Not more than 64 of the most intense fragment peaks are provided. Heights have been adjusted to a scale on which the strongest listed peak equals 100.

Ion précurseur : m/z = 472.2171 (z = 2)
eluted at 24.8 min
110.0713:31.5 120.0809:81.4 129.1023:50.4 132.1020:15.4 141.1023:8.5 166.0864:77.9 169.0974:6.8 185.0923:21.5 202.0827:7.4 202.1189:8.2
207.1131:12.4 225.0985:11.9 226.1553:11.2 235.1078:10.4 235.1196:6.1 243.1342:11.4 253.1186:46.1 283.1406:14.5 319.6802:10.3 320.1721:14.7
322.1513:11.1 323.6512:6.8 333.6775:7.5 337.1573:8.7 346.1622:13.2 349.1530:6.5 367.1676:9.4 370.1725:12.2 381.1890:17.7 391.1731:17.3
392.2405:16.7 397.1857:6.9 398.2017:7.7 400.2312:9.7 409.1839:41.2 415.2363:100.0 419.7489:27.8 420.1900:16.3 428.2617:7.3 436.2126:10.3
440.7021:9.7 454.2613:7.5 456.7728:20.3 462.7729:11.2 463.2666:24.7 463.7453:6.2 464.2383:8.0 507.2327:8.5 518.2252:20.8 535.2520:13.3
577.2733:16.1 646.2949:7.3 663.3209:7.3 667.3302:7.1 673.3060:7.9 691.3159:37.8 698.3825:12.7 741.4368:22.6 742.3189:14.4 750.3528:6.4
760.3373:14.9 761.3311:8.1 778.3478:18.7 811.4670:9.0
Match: SPSHPANSF
Conf.: 0.99
Modifications: none
Formula: C41H58N12O14
Error: +0.1 ppm
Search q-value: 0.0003
Source protein: Spondin-2 (SPON2, Q9BUD6)
Location: 217-225
Taxon: Homo sapiens
Residues the ladder does not order: S1-P2, S3-H4, P5-A6
Labelled peaks:
ion	m/z
H immonium	110.0713
F immonium	120.0809
int PA-CO	141.1023
y1	166.0864
int PA	169.0974
b2	185.0923
int NS	202.0827
int SH	225.0985
y2-H2O	235.1078
int HP	235.1196
y2	253.1186
int PAN	283.1406
int PSH	322.1513
b7-H2O 2+	337.1573
b7 2+	346.1622
y3-H2O	349.1530
int PANS	370.1725
a4	381.1890
b4-H2O	391.1731
b4	409.1839
y4-H2O	420.1900
y5-NH3	518.2252
y5	535.2520
b6	577.2733
a7	663.3209
b7-H2O	673.3060
b7	691.3159
y7-NH3	742.3189
a8	750.3528
b8-H2O	760.3373
b8	778.3478

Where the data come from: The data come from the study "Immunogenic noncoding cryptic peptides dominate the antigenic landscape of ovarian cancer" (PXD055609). organism=Homo sapiens. Tumor tissue or ascites cells lysed in detergent buffer, precleared on Protein A-Sepharose, HLA class I-peptide complexes immunoaffinity-enriched, peptides eluted with 1% TFA and C18 stage-tip purified; LC-MS/MS on Orbitrap Eclipse, searched against RNA-seq-derived noncoding database. Sample details: clinical group: metastatic ovarian cancer; extract: HLA class I immunopeptidome. Proteolytic digestion was not part of the sample preparation. MS instrument: Orbitrap Eclipse | fragmentation: HCD.